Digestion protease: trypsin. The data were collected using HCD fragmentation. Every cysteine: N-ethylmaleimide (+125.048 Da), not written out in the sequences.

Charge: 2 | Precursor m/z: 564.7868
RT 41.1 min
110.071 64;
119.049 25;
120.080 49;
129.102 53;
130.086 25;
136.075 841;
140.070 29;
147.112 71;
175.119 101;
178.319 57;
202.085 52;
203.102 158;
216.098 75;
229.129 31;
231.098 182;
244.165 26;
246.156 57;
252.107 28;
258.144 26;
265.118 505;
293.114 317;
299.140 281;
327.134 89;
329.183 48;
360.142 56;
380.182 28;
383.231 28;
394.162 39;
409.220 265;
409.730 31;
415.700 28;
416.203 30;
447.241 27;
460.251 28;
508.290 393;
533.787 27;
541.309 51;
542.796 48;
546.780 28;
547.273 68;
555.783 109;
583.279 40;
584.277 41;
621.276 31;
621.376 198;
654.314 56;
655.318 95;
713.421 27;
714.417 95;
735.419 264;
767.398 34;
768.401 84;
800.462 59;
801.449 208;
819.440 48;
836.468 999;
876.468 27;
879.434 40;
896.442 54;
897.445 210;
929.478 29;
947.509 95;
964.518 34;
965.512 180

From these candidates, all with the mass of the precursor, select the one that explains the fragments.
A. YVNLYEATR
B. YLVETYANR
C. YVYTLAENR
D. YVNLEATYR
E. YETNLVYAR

YETNLVYAR, candidate E.

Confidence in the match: 0.99
What each peak is:
* 836.468 = y7
* 136.075 = Imm-Y
* 265.118 = a2
* 508.290 = y4
* 293.114 = b2
* 409.220 = y3
* 735.419 = y6
* 621.376 = y5
* 231.098 = internal-ET
* 965.512 = y8
* 203.102 = internal-ET-CO
* 555.783 = precursor-H2O²⁺
* 175.119 = y1
* 947.509 = y8-H2O
* 216.098 = internal-TN
* 246.156 = y2
* 329.183 = internal-TNL
* 819.440 = y7-NH3
* 394.162 = b3
* 229.129 = y2-NH3
* 409.730 = y7-H2O²⁺